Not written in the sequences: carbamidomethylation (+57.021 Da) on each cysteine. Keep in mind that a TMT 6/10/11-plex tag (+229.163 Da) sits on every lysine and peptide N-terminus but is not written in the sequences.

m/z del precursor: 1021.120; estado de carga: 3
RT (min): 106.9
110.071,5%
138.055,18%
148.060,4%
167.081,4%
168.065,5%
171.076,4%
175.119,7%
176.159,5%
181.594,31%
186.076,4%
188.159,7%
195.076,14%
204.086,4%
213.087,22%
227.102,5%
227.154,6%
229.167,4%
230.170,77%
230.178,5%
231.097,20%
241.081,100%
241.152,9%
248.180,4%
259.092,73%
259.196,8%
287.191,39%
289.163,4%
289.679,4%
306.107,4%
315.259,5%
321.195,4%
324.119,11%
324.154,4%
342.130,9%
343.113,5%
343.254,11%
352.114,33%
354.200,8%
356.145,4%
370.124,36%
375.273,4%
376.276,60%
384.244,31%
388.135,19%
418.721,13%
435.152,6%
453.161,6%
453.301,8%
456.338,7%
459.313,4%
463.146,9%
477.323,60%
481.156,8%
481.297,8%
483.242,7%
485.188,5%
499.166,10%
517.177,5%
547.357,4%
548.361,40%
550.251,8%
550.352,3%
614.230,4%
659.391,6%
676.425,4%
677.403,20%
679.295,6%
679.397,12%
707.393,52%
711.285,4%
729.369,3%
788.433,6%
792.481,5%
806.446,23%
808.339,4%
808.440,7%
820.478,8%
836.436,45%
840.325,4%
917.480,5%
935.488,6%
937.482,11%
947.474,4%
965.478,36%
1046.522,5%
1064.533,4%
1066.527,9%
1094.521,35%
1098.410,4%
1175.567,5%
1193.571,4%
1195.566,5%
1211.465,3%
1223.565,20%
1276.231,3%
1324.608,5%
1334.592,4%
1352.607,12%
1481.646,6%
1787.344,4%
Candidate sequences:
- GPPPEEEEEEEEEEEEEEATKE: very high, 99%
PTMs: only the fixed ones; Calculated mass: 3060.3348 Da; Bonds covered: 16 of 21; Measured neutral mass: 3060.338 Da; Peptide ends: one end was not made by the enzyme; Order not shown by the fragments: P4-E5, A19-K21
Fragment ions: y1 at 148.06; y4 at 677.40; y5 at 806.45; y6 at 935.49; y7 at 1064.53; y8 at 1193.57; b1 at 287.19; b2 at 384.24; b3 at 481.30; b5 at 707.39; b6 at 836.44; b7 at 965.48; b8 at 1094.52; b9 at 1223.57; b10 at 1352.61; b11 at 1481.65; y4-18 at 659.39; y5-18 at 788.43; y6-18 at 917.48; y7-18 at 1046.52; y8-18 at 1175.57; b7-18 at 947.47; b10-18 at 1334.59; a1 at 259.20; a3 at 453.30; a5 at 679.40; a6 at 808.44; a7 at 937.48; a8 at 1066.53; a9 at 1195.57; a10 at 1324.61; int PPE at 324.15; int PEE at 356.15; int EEE-18 at 370.12; int EEE at 388.14; int PEEE at 485.19; int EEEE at 517.18; int PPPEE at 550.25; int PEEEE at 614.23; int PPPEEE at 679.30; int PPEEEE at 711.29; whole tag at 230.17

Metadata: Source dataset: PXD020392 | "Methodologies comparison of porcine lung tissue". The sample analysed here came from Sus scrofa domesticus. Experimental condition: material: lung tissue; tmt mix: control and hydrogen sulfide inhalation lung samples; fraction: fraction 4. The protein sample was treated with trypsin for digestion. Peptides were fragmented with HCD and the spectra were recorded on Orbitrap Fusion Lumos.